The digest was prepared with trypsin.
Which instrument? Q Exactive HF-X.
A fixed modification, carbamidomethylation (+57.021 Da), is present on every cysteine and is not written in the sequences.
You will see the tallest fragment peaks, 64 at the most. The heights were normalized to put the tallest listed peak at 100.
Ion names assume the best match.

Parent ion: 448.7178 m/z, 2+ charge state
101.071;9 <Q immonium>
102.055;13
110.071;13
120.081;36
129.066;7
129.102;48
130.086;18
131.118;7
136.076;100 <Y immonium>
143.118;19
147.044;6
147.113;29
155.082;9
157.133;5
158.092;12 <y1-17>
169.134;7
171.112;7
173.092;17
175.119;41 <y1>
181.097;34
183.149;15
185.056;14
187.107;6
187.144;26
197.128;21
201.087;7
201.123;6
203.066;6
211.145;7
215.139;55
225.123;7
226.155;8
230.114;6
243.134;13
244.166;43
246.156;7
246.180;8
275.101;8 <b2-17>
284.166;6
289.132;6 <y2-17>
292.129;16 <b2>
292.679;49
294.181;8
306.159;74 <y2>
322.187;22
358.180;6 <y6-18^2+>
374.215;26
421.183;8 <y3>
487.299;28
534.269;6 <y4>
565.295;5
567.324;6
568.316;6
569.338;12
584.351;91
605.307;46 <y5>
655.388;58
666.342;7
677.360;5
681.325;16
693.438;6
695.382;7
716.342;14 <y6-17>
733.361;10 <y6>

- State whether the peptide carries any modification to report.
  No reportable modification.

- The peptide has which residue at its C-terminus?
  R, arginine.

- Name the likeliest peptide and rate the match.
  1. YQAIDMR (0.99)

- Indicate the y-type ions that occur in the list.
  y1, y2, y3, y4, y5 and y6.